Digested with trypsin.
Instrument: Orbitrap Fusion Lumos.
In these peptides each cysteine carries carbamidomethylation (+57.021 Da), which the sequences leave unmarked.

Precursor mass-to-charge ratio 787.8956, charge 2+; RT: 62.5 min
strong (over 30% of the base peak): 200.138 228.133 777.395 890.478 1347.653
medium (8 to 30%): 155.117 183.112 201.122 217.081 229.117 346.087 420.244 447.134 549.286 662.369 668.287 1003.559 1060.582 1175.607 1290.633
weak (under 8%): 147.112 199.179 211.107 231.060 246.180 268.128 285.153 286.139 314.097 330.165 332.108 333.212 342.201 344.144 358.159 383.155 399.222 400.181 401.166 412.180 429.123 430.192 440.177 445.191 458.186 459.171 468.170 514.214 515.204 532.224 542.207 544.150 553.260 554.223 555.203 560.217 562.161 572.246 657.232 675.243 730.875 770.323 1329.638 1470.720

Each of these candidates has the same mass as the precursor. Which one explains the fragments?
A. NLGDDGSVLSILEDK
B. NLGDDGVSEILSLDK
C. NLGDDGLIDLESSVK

Answer: C
Matched b and y ions per candidate: 11 for A, 11 for B and 18 for C.

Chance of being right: 99%
Annotated peaks: 200.14 a2, 1347.65 y13, 890.48 y8, 777.40 y7, 228.13 b2, 1060.58 y10, 420.24 y4, 662.37 y6, 1175.61 y11, 1290.63 y12, 549.29 y5, 201.12 int. ID-CO, 217.08 int. ES, 229.12 int. ID, 1003.56 y9, 668.29 b7-NH3, 211.11 b2-NH3, 286.14 int. LGD, 285.15 b3, 1329.64 y13-H2O, 333.21 y3, 342.20 int. LID, 147.11 y1, 400.18 b4, 555.20 b6-NH3, 231.06 int. DD, 515.20 b5, 330.17 int. LES, 246.18 y2, 730.88 y14++, 445.19 int. DLES, 383.16 b4-NH3, 268.13 b3-NH3, 401.17 int. LGDD, 358.16 int. DLE, 399.22 int. DGLI, 554.22 b6-H2O